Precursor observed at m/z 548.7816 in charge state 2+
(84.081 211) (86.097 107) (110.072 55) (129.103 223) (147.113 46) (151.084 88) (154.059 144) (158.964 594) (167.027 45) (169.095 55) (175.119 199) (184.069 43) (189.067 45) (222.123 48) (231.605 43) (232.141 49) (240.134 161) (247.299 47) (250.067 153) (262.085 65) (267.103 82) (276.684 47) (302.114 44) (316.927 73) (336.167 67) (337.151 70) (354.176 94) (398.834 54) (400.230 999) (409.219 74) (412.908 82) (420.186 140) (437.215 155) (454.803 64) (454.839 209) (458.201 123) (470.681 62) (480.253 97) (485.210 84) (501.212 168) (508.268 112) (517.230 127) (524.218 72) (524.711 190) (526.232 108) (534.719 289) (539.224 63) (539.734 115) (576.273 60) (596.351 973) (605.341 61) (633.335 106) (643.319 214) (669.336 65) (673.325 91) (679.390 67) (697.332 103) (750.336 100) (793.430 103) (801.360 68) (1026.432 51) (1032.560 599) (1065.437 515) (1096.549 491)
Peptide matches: {"[-17.0265]-QKNM[+15.9949]PVPQR": "firm, 99%"}
Modifications: cyclisation to pyroglutamate on the N-terminus and oxidation on M4; Elemental formula: C46H77N15O14S; Theoretical neutral mass: 1095.5495 Da; Mass error: -0.8 ppm; Bonds covered: 5 of 8; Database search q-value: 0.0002; From protein: Uncharacterized protein (NVIE_029440, A0A060HW07); Position in protein: 77-85; Observed mass: 1095.549 Da; Order taken from the database: Q1-K2, P5-V6, P7-Q8
Peak assignments: 175.119 is y1, 400.230 is y3, 596.351 is y5, 240.134 is b2, 354.176 is b3, 501.212 is b4, 697.332 is b6, 679.390 is y6-CH4SO, 793.430 is y7-CH4SO, 222.123 is b2-H2O, 336.167 is b3-H2O, 337.151 is b3-NH3, 437.215 is b4-CH4SO, 633.335 is b6-CH4SO, 669.336 is a6, 1096.549 is prec, 84.081 is imm K-NH3

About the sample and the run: The analysed material came from Nitrososphaera viennensis EN76. Experimental condition: strain: EN76; material: membrane fraction; medium: freshwater medium with ammonium chloride and pyruvate; setting: continuous bioreactor culture; extract: n-dodecyl-beta-D-maltoside solubilised membrane proteins, gel bands. The proteins underwent trypsin digestion. The spectra were recorded on Q Exactive HF. Processing: isotope clusters collapsed and converted to charge 1; other peaks left as measured.